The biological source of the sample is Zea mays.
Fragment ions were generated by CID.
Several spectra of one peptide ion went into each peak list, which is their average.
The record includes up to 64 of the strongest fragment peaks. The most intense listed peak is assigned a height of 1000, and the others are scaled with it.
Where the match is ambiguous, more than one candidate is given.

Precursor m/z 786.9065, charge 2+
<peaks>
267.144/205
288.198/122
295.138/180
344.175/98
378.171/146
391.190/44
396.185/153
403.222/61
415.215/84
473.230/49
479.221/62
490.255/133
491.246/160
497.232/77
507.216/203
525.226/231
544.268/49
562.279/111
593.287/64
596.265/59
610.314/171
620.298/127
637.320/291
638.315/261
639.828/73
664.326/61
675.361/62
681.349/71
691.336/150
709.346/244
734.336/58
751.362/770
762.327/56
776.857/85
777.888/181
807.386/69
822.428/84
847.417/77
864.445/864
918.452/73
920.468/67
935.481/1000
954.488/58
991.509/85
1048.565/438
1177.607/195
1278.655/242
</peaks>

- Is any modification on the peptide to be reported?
  No modification to report.

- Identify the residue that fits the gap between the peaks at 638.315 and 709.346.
  The step is 71.031; alanine (A) has residue mass 71.037 and matches it.

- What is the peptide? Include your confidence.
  {"FFTELALNFSDIR": "99%"}

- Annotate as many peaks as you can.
  267.144,a2
288.198,y2
295.138,b2
344.175,internal-TEL
396.185,b3
403.222,y3
415.215,internal-TELA
473.230,y4-NH3
490.255,y4
491.246,internal-FTEL
497.232,a4
507.216,b4-H2O
525.226,b4
610.314,a5
620.298,b5-H2O
637.320,y5
638.315,b5
639.828,y11++
681.349,a6
691.336,b6-H2O
709.346,b6
734.336,y6-NH3
751.362,y6
777.888,precursor-H2O++
822.428,b7
847.417,y7-NH3
864.445,y7
918.452,b8-H2O
935.481,y8
1048.565,y9
1177.607,y10
1278.655,y11

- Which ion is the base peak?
  That's y8 at m/z 935.481, in other words the last 8 residues (ALNFSDIR), charge 1+.

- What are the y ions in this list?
  y2, y3, y4, y5, y6, y7, y8, y9, y10 and y11.

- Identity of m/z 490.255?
  m/z 490.255 is y4: the last 4 residues (SDIR), charge 1+.